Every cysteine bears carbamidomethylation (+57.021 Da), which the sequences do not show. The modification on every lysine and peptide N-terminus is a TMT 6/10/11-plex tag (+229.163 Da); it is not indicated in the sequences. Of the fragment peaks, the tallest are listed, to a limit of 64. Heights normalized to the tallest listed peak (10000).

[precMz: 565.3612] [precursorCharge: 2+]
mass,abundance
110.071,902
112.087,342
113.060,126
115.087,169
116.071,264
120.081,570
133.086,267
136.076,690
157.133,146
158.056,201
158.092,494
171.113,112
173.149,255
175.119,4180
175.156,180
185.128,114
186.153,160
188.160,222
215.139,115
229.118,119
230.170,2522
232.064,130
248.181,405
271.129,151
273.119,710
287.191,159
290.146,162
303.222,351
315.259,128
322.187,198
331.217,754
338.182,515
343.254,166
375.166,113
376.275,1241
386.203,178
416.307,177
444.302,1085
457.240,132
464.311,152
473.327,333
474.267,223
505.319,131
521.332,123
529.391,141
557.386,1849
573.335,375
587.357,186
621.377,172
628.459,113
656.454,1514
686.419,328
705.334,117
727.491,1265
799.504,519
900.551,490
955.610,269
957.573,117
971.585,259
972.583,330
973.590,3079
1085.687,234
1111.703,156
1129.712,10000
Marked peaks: 175.12 -> y1 +R, 290.15 -> y2 +D, 474.27 -> y4 +AI, 573.34 -> y5 +V, 686.42 -> y6 +L, 799.50 -> y7 +L, 331.22 -> b1 +T, 444.30 -> b2 +L, 557.39 -> b3 +L, 656.45 -> b4 +V, 727.49 -> b5 +A, 955.61 -> b7 +ID, 158.09 -> y1-NH3, 273.12 -> y2-NH3, 386.20 -> y3-NH3, 457.24 -> y4-NH3, 303.22 -> a1, 416.31 -> a2, 529.39 -> a3, 628.46 -> a4, 1129.71 -> parent, 112.09 -> Imm-R-NH3, 230.17 -> cleaved tag
Sequences that fit:
1. TLLVAIDR	99%
PTMs: only the fixed ones; Elemental formula: C48[13C]4H93N12[15N]O14; Matched intensity: 67%; From protein: SID1 transmembrane family member 2 (SIDT2, Q8NBJ9); Protein's organism: Homo sapiens; Measured neutral mass: 1128.708 Da; Residues whose order the peaks leave open: none

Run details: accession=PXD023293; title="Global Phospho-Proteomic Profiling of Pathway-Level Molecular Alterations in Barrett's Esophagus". The origin of the sample is Homo sapiens. Sample details: material: esophageal biopsy; multiplexed: Barrett's esophagus, paired adjacent normal and non-Barrett's control biopsies. For digestion, trypsin was used. Note that the instrument was Q Exactive HF-X. Multiply charged fragments may be listed at their singly charged m/z, since the data were charge-deconvoluted.